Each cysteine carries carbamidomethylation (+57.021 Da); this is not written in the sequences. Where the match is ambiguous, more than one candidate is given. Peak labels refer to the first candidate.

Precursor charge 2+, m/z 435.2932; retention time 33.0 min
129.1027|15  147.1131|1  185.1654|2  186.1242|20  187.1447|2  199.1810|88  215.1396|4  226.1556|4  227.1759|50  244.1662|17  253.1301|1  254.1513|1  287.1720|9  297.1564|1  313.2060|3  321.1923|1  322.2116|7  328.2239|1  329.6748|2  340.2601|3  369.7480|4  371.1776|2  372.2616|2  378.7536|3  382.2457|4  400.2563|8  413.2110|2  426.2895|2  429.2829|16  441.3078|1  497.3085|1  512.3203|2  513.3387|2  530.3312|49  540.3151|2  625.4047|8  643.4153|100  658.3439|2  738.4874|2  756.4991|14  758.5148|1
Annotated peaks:
| m/z | ion |
|---|---|
| 643.4153 | y6 |
| 199.1810 | a2 |
| 227.1759 | b2 |
| 530.3312 | y5 |
| 186.1242 | internal GK |
| 244.1662 | y2 |
| 429.2829 | y4 |
| 129.1027 | y1-H2O |
| 756.4991 | y7 |
| 287.1720 | internal TGK |
| 400.2563 | internal LTGK |
| 625.4047 | y6-H2O |
| 322.2116 | y6^2+ |
| 226.1556 | y2-H2O |
| 215.1396 | internal LT |
| 369.7480 | y7-H2O^2+ |
| 378.7536 | y7^2+ |
| 340.2601 | b3 |
| 313.2060 | y6-H2O^2+ |
| 187.1447 | internal LT-CO |
| 372.2616 | y3 |
| 512.3203 | y5-H2O |
| 426.2895 | p-H2O^2+ |
| 738.4874 | y7-H2O |
| 147.1131 | y1 |
| 328.2239 | internal LLT |
| 441.3078 | b4 |
Candidates:
  LLLTGKPK: near certain
Molecular formula: C41H76N10O10; Precursor mass error: -3.1 ppm; Bond coverage: 7 of 7; Observed mass: 868.572 Da

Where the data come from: The analysed material came from Homo sapiens. Precursors were fragmented using HCD.